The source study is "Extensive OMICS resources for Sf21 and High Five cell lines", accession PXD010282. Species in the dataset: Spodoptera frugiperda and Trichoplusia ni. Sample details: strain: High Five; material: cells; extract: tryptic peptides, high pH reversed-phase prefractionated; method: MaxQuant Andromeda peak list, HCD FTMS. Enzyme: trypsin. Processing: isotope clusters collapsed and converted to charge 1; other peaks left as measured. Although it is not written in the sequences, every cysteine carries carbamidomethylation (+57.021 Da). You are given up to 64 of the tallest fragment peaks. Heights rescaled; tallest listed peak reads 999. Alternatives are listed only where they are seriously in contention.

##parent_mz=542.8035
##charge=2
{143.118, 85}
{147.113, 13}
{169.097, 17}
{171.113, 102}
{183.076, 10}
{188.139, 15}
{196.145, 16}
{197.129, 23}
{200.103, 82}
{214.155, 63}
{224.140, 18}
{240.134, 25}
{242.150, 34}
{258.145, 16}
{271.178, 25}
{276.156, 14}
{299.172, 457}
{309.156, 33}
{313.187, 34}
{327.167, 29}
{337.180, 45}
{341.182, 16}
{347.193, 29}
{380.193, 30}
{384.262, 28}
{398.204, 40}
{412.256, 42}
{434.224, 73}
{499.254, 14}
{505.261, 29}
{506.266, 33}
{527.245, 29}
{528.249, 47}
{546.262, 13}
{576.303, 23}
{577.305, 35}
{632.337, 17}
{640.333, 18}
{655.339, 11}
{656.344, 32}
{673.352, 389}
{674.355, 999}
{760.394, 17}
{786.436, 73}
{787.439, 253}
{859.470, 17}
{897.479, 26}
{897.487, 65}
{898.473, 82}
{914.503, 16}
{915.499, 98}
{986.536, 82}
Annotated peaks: 147.113 is y1, 276.156 is y2, 347.193 is y3, 434.224 is y4, 505.261 is y5, 576.303 is y6, 673.352 is y7, 337.180 is y7++, 786.436 is y8, 914.503 is y9, 171.113 is b2, 299.172 is b3, 412.256 is b4, 258.145 is y2-H2O, 655.339 is y7-H2O, 143.118 is a2, 271.178 is a3, 384.262 is a4, 240.134 is int PAA, 313.187 is int AQL, 327.167 is int PAAS, 398.204 is int PAASA, 527.245 is int PAASAE
Suggested sequence: VAQLPAASAEK (near certain, 99%)
Mods: none
Precursor error: +0.0 ppm
Backbone bonds with an ion: 9 of 10
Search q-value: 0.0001
Source protein: Lysine--tRNA ligase (LOC113493447, A0A7E5VG71)
Location: 50-60
Species: Trichoplusia ni